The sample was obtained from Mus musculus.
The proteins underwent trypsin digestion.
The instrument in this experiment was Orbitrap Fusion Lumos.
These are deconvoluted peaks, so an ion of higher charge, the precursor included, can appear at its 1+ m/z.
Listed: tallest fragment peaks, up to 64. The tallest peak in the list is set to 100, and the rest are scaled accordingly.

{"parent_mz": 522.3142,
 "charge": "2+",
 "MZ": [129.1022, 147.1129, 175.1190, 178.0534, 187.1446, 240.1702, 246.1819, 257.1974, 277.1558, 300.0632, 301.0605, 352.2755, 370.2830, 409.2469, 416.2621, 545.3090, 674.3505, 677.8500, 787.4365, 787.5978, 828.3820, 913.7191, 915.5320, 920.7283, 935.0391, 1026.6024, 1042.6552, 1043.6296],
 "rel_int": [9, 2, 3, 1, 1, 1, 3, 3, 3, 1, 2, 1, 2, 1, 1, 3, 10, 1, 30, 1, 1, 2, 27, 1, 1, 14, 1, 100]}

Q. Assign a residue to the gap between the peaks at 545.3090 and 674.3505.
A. Gap 129.0415: glutamate (E), residue mass 129.0426.

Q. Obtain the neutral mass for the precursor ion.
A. By the relation M = (m/z − 1.00728) × 2, M is 1042.614 Da.

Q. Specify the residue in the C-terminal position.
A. Arginine, written R.

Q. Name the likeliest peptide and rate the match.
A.
- KKIEELQR, probability 0.99

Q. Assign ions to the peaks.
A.
175.1190,y(1)
416.2621,y(3)
545.3090,y(4)
674.3505,y(5)
787.4365,y(6)
915.5320,y(7)
257.1974,b(2)
370.2830,b(3)
240.1702,b(2)-17
352.2755,b(3)-18
1043.6296,parent

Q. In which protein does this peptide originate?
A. Pre-mRNA-splicing factor CWC25 homolog (Cwc25, Q9DBF7), residues 35 to 42.

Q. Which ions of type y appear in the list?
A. y1, y3, y4, y5, y6 and y7.